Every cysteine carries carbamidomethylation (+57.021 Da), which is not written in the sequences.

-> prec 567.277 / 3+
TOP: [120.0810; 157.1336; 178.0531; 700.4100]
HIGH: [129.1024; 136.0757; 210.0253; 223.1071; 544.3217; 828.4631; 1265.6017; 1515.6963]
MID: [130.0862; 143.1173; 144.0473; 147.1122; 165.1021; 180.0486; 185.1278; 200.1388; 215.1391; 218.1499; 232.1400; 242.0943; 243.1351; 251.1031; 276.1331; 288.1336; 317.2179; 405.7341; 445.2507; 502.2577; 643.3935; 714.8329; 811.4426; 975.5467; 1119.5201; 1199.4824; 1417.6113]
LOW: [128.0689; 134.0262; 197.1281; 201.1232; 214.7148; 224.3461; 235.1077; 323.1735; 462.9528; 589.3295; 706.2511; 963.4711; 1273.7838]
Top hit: AISYFDNDKDVDVAK
Est. probability: 99%
Formula: C75H114N18O27
Calculated monoisotopic mass: 1698.8101 Da
Bond coverage: 7 of 14
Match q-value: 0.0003
Source protein: Tetratricopeptide repeat-containing protein (SAMN05444388_101881, A0A1M6PWM6)
Measured neutral mass: 1698.809 Da
Ion assignments: 157.1336: a2 | 120.0810: imm F | 1515.6963: y13 | 129.1024: y1-H2O | 1265.6017: y11 | 136.0757: imm Y | 147.1122: y1 | 185.1278: b2 | 317.2179: y3 | 218.1499: y2 | 130.0862: y1-NH3 | 714.8329: y12^2 | 502.2577: y9^2 | 200.1388: y2-H2O | 201.1232: y2-NH3

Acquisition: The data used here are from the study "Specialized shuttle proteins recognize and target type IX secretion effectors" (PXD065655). Sample organism: Flavobacterium johnsoniae. The study asks which PorP/SprF-like shuttle proteins recognize Type B C-terminal domains (CTDs) of type IX secretion substrates in Flavobacterium johnsoniae. Strains producing sfGFP fused to various CTDs, or periplasmic sfGFP as a control, were cross-linked and anti-GFP pull-downs were analysed by label-free quantitative proteomics, with three biological replicates each injected three times. Sample details: strain: CJ1827 (streptomycin-resistant derivative of ATCC 17061); material: cell lysate; medium: Casitone Yeast Extract (CYE); extract: anti-GFP co-immunoprecipitation after DSSO cross-linking. Protein digestion was performed with trypsin. Data acquired on Q Exactive Plus. Fragment peaks have been charge-reduced to 1+ wherever their charge could be determined.